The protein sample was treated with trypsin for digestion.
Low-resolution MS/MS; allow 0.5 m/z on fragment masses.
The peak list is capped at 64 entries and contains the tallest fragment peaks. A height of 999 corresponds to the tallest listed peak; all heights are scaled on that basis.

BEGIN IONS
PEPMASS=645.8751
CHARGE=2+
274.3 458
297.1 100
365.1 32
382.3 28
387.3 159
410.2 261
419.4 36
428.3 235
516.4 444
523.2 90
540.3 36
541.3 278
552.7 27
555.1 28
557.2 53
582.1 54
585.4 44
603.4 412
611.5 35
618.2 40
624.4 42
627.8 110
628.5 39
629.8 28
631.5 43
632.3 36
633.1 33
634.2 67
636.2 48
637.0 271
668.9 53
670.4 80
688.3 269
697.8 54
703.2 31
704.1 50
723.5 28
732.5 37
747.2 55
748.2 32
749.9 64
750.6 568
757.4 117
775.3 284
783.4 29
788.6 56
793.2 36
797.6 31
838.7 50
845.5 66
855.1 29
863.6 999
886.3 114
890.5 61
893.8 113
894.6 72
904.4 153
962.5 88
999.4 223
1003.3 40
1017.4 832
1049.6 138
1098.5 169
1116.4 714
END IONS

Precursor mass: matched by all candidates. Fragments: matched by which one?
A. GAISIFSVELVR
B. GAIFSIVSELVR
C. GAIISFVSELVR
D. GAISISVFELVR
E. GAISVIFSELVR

The peptide is GAISVIFSELVR (E).

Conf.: 99%
Peak assignments:
274.3: y2
387.3: y3
516.4: y4
603.4: y5
750.6: y6
863.6: y7
962.5: y8
1049.6: y9
428.3: b5
541.3: b6
688.3: b7
775.3: b8
904.4: b9
1017.4: b10
1116.4: b11
585.4: y5-H2O
732.5: y6-H2O
845.5: y7-H2O
410.2: b5-H2O
523.2: b6-H2O
670.4: b7-H2O
757.4: b8-H2O
886.3: b9-H2O
1098.5: b11-H2O
637.0: p-H2O++